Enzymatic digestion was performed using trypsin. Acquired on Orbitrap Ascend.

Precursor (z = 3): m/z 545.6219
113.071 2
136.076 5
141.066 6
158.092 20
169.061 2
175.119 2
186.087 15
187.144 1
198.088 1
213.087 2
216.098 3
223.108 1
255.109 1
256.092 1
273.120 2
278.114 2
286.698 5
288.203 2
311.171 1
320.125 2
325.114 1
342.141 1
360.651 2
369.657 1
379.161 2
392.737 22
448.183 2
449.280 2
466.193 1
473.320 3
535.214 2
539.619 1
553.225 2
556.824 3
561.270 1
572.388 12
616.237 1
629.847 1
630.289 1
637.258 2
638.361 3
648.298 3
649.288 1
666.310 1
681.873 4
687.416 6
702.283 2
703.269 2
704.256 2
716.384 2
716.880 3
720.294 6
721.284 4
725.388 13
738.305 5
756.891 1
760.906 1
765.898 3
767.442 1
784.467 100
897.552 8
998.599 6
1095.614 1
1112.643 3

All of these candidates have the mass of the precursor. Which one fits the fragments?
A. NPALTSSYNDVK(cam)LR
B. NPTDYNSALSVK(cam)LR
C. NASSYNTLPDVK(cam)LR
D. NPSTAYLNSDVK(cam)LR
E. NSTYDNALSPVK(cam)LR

(C)

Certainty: good, 90%
Explained peaks: 175.119 [y1 +R], 288.203 [y2 +L], 473.320 [y3 +K(cam)], 572.388 [y4 +V], 286.698 [y4++], 687.416 [y5 +D], 784.467 [y6 +P], 392.737 [y6++], 897.552 [y7 +L], 449.280 [y7++], 998.599 [y8 +T], 1112.643 [y9 +N], 556.824 [y9++], 638.361 [y10++ +Y], 681.873 [y11++ +S], 725.388 [y12++ +S], 760.906 [y13++ +A], 186.087 [b2 +NA], 273.120 [b3 +S], 637.258 [b6 +SYN], 738.305 [b7 +T], 767.442 [y6-NH3], 1095.614 [y9-NH3], 629.847 [y10-NH3++], 716.384 [y12-H2O++], 716.880 [y12-NH3++], 169.061 [b2-NH3], 255.109 [b3-H2O], 256.092 [b3-NH3], 342.141 [b4-H2O], 720.294 [b7-H2O], 721.284 [b7-NH3], 158.092 [a2], 539.619 [parent-H2O+++], 198.088 [internal NT-H2O], 213.087 [internal PD], 216.098 [internal NT], 278.114 [internal YN], 379.161 [internal YNT], 466.193 [internal SYNT], 136.076 [Imm-Y]